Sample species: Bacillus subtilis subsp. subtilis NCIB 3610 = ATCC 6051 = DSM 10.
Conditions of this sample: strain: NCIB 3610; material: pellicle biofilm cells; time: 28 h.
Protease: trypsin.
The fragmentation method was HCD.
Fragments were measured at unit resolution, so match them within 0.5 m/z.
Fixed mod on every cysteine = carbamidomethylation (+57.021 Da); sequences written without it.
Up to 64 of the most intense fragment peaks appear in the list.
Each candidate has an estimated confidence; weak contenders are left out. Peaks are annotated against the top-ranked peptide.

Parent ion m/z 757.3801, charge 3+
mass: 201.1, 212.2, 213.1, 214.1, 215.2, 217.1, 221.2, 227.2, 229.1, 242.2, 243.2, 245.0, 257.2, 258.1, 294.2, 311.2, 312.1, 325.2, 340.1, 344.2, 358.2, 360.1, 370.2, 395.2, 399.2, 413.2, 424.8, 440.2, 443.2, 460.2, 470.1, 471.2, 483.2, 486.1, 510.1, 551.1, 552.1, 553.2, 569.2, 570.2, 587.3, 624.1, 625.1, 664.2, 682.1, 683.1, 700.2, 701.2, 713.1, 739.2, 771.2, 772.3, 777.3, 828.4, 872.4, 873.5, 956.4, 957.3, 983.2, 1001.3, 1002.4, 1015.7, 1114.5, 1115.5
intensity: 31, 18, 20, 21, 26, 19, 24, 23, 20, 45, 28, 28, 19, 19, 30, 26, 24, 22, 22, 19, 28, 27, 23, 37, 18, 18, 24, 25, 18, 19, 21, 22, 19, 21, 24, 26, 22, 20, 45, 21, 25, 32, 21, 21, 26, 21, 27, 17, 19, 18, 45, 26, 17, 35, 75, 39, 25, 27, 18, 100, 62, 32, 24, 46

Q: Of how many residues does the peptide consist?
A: The peptide is 19 residues long.

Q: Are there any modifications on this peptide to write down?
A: No, none.

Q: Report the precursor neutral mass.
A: 2269.118 Da = 3 × (m/z − 1.00728).

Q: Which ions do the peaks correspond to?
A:
b2 245.0
y2 294.2
b3-H2O 340.1
b3 358.2
y3 395.2
b4 486.1
y4 510.1
b5-H2O 569.2
b5-H2O M+1 570.2
b5 587.3
y5 624.1
b6 or b12++ 700.2
y6 771.2
y6 M+1 772.3
b7 828.4
y7 872.4
y7 M+1 873.5
b8 956.4
y16++ 957.3
y8 1001.3
y8 M+1 1002.4
y9 1114.5

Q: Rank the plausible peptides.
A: EDLQTLQQLSIETFNDTFK [0.99]

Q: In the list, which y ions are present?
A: y2, y3, y4, y5, y6, y7, y8, y9 and y16.

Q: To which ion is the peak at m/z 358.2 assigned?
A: m/z 358.2 = b3; the first 3 residues (EDL), charge 1+.